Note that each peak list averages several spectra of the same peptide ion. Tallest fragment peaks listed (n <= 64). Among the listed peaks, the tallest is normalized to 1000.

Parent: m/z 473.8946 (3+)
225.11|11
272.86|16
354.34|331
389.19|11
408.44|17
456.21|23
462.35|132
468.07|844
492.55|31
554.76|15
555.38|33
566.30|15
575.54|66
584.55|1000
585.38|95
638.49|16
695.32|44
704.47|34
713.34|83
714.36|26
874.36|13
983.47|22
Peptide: DHPSFEYHIFK, probability 90%
Molecular formula: C68H90N16O18 | Share of listed intensity explained: 85% | Order not fixed by the main ion series: D1-H2, P3-S4, F5-E6, Y7-K11
Identified fragments: 584.55: y9++, 468.07: p-H2O+++, 354.34: y5++, 713.34: b6, 575.54: y9-H2O++, 695.32: b6-H2O, 492.55: y7++, 714.36: b6 isotope, 983.47: y7

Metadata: The sample material stems from Plasmodium falciparum. Peptides were fragmented with CID. Fragment masses are of low resolution, good to about 0.5 m/z.